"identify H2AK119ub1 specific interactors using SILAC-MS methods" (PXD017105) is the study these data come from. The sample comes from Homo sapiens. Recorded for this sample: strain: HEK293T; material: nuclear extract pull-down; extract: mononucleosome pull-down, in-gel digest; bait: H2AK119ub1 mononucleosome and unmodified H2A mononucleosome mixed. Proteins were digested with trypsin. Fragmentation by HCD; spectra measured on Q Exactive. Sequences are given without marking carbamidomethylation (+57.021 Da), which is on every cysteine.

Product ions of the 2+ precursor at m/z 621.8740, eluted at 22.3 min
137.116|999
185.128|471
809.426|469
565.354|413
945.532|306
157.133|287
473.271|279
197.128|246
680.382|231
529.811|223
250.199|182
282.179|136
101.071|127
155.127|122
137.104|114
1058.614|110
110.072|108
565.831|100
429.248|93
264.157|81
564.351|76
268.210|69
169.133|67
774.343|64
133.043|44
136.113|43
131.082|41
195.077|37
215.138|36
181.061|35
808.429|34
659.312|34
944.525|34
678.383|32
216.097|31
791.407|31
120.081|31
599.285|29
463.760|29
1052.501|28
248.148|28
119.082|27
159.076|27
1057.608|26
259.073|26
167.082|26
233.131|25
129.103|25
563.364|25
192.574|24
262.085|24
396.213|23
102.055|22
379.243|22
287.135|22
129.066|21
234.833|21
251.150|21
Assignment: LALK[Label:13C(6)15N(2)]EDK[Label:13C(6)15N(2)]FPR[Label:13C(6)15N(4)]
Confidence: near certain
Chemical formula: C38[13C]18H93N7[15N]8O15
Error: -0.6 ppm
Bond coverage: 8 of 9
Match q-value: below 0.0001
Source protein: Myb-binding protein 1A (MYBBP1A, Q9BQG0)
Protein positions: 274-283
Species: Homo sapiens
Measured neutral mass: 1241.733 Da
Interpreted peaks:
* 282.18 = y2
* 429.25 = y3
* 565.35 = y4
* 680.38 = y5
* 809.43 = y6
* 945.53 = y7
* 473.27 = y7²⁺
* 185.13 = b2
* 563.36 = b5
* 678.38 = b6
* 1058.61 = b9
* 529.81 = b9²⁺
* 791.41 = y6-H2O
* 396.21 = y6-H2O²⁺
* 157.13 = a2
* 250.20 = int LK[Label:13C(6)15N(2)]
* 379.24 = int LK[Label:13C(6)15N(2)]E
* 102.06 = immonium E
* 120.08 = immonium F